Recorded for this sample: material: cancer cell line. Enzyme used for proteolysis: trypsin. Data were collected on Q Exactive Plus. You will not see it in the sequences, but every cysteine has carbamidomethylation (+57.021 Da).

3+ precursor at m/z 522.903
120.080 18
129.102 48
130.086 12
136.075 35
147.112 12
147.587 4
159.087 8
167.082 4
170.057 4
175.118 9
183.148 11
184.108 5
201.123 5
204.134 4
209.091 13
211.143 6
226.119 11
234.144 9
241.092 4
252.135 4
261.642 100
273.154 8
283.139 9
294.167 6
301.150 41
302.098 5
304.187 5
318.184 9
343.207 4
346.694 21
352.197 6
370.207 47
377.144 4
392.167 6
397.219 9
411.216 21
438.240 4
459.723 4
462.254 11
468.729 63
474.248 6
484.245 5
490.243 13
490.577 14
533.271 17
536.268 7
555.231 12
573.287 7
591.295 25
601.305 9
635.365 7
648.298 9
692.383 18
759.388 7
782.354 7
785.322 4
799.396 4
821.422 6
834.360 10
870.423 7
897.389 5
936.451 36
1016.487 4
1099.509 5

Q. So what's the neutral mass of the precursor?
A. By the relation M = (m/z − 1.00728) × 3, M is 1565.687 Da.

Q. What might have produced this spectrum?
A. HRLDLGEDYPS[Phospho]GK
How sure: firm, 99%
Not ruled out: n/a

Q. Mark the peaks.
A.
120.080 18 ?
129.102 48 y1-H2O
130.086 12 y1-NH3
136.075 35 Y immonium
147.112 12 y1
147.587 4 b2(2+)
159.087 8 ?
167.082 4 ?
170.057 4 ?
175.118 9 ?
183.148 11 ?
184.108 5 ?
201.123 5 ?
204.134 4 y2
209.091 13 ?
211.143 6 ?
226.119 11 ?
234.144 9 ?
241.092 4 ?
252.135 4 ?
261.642 100 b4(2+)
273.154 8 y3-H3PO4
283.139 9 ?
294.167 6 b2
301.150 41 ?
302.098 5 int. GED
304.187 5 ?
318.184 9 b5(2+)
343.207 4 ?
346.694 21 b6(2+)
352.197 6 ?
370.207 47 y4-H3PO4
377.144 4 ?
392.167 6 ?
397.219 9 ?
411.216 21 b7(2+)
438.240 4 ?
459.723 4 b8-H2O(2+)
462.254 11 ?
468.729 63 b8(2+)
474.248 6 ?
484.245 5 ?
490.243 13 precursor-H3PO4(3+)
490.577 14 precursor-H3PO4(3+)+i
533.271 17 y5-H3PO4
536.268 7 ?
555.231 12 ?
573.287 7 ?
591.295 25 ?
601.305 9 ?
635.365 7 b5
648.298 9 y6-H3PO4
692.383 18 b6
759.388 7 ?
782.354 7 ?
785.322 4 ?
799.396 4 ?
821.422 6 b7
834.360 10 y8-H3PO4
870.423 7 ?
897.389 5 ?
936.451 36 b8
1016.487 4 ?
1099.509 5 b9

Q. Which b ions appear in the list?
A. b2, b4, b5, b6, b7, b8 and b9.

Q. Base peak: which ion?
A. m/z 261.642 is due to b4(2+), that is, the first 4 residues (HRLD), charge 2+.

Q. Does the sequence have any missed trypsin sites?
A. After R2; 1 in total.

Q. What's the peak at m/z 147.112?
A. m/z 147.112 is y1: the last residue (K), charge 1+.